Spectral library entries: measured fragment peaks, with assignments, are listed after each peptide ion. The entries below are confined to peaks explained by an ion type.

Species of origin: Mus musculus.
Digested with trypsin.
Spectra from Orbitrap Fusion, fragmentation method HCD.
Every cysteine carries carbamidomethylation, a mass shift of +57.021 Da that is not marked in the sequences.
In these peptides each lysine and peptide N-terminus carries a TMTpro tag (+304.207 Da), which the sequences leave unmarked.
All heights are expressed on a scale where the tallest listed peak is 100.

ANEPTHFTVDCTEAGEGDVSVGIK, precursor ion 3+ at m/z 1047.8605
Mz=110.0715, y=53, annotation=immonium H
Mz=451.3231, y=100, annotation=y1
Mz=477.7541, y=42, annotation=b6^2
Mz=551.2894, y=58, annotation=b7^2
Mz=592.8059, y=32, annotation=b8-H2O^2
Mz=601.8101, y=46, annotation=b8^2
Mz=619.3381, y=48, annotation=b3
Mz=621.4279, y=83, annotation=y3
Mz=642.3418, y=29, annotation=b9-H2O^2
Mz=708.8615, y=73, annotation=b10^2
Mz=720.5013, y=33, annotation=y4
Mz=807.5312, y=73, annotation=y5
Mz=817.4446, y=52, annotation=b5
Mz=830.3982, y=32, annotation=b12-H2O^2
Mz=894.9152, y=41, annotation=b13-H2O^2
Mz=903.9153, y=34, annotation=b13^2
Mz=906.5939, y=33, annotation=y6
Mz=1078.6439, y=32, annotation=y8
Mz=1118.5039, y=32, annotation=b18^2
Mz=1202.5439, y=27, annotation=b20-H2O^2
Confidence in the match: 0.99

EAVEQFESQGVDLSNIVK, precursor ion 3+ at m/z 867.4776
Mz=101.0715, y=5, annotation=immonium Q
Mz=102.0555, y=7, annotation=immonium E
Mz=120.0814, y=27, annotation=immonium F
Mz=201.1246, y=9, annotation=int(LS)
Mz=216.0987, y=10, annotation=int(SQ)
Mz=273.1211, y=16, annotation=int(SQG)
Mz=305.2163, y=13, annotation=intact tag
Mz=315.1666, y=8, annotation=int(LSN)
Mz=434.2618, y=23, annotation=b1
Mz=451.3234, y=78, annotation=y1
Mz=505.2973, y=28, annotation=b2
Mz=550.3924, y=100, annotation=y2
Mz=604.3669, y=55, annotation=b3
Mz=663.4760, y=19, annotation=y3
Mz=733.4103, y=34, annotation=b4
Mz=777.5195, y=15, annotation=y4
Mz=861.4692, y=69, annotation=b5
Mz=864.5526, y=34, annotation=y5
Mz=1008.5421, y=31, annotation=b6
Mz=1092.6681, y=9, annotation=y7
Mz=1137.5801, y=46, annotation=b7
Mz=1206.6084, y=10, annotation=b8-H2O
Confidence in the match: 0.99